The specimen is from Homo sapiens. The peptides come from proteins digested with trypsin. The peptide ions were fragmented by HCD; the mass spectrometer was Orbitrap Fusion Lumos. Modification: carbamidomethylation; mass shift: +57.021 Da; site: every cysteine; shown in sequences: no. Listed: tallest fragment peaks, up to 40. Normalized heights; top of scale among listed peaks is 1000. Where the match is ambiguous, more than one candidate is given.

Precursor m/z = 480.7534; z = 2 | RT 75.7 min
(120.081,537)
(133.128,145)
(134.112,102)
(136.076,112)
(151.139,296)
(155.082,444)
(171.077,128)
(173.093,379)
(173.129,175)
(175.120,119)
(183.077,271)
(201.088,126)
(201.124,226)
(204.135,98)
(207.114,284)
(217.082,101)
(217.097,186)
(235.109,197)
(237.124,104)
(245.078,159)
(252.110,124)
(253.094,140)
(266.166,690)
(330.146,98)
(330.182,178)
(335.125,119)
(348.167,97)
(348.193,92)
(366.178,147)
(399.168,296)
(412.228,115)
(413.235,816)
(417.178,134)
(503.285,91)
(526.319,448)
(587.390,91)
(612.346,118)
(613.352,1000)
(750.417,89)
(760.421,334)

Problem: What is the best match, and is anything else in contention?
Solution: EAFSLFDK(+4.03) 99%

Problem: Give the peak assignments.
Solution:
y5	613.352
y3	413.235
y2	266.166
Imm-F	120.081
y4	526.319
a2	173.093
y6	760.421
y1	151.139
int. FS-28	207.114
b2-18	183.077
int. SL	201.124
int. FS	235.109
int. FS-18	217.097
int. FSL-18	330.182
int. SL-28	173.129
y1-18	133.128
b4-18	417.178
b2	201.088
y1-17	134.112
b3-18	330.146
int. FSL	348.193

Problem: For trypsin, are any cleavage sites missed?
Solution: None were missed.

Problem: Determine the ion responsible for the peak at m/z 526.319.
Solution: Peak m/z 526.319 -> y4: the last 4 residues (LFDK), charge 1+.

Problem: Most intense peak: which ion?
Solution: That peak, m/z 613.352, is y5: the last 5 residues (SLFDK), charge 1+.